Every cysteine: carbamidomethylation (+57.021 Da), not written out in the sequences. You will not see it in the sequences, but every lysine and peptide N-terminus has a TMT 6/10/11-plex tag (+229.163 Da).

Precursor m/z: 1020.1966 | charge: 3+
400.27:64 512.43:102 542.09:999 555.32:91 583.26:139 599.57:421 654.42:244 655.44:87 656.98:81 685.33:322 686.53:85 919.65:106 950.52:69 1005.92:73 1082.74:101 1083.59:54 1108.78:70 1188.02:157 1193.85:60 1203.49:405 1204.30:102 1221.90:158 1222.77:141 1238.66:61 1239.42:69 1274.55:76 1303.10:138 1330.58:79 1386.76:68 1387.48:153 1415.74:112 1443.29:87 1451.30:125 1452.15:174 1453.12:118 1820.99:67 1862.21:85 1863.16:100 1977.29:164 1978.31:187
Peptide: GPAGAAPQATGLPLWEDDGAIRPGMPGAR, probability 90%
Modified residues: only the fixed ones; Monoisotopic mass: 3057.5657 Da; Error: +0.7 ppm; Matched intensity: 82%; Bond coverage: 13 of 28; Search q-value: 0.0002; Source protein: Alpha-glucosidase 2 (PAPYR_2703, A0ABQ8UNW1); Position in protein: 771-799; Protein's organism: Paratrimastix pyriformis; Observed mass: 3057.568 Da; Order taken from the database: P2-A3, P7-A9, T10-G11, P13-E16, G19-R22, P23-M25, P26-R29
Peak labels:
ion	m/z
y(4)	400.27
y(7)	685.33
y(11)	1082.74
y(11) 2+	542.09
y(12) 2+	599.57
y(13) 2+	656.98
y(17) 2+	919.65
y(23) 2+	1203.49
y(24) 2+	1238.66
y(25) 2+	1274.55
y(26) 2+	1303.10
y(28) 2+	1386.76
b(4)	512.43
b(5)	583.26
b(6)	654.42
b(9)	950.52
b(11)	1108.78
b(12)	1221.90
b(17)	1862.21
b(18)	1977.29
b(22) 2+	1188.02
b(25) 2+	1330.58
y(17)-NH3	1820.99
a(12)	1193.85
b(6) iso1	655.44
y(7) iso1	686.53
y(11) iso1	1083.59
b(12) iso1	1222.77
b(17) iso1	1863.16
b(18) iso1	1978.31

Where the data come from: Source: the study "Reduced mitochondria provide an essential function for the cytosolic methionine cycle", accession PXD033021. Source species: Paratrimastix pyriformis. Conditions of this sample: material: cells; tmt channels: differential centrifugation subcellular fractions (LOPIT). Digest: trypsin. How were the spectra acquired? On Orbitrap Fusion, using CID. Fragment m/z values are accurate only to about 0.5.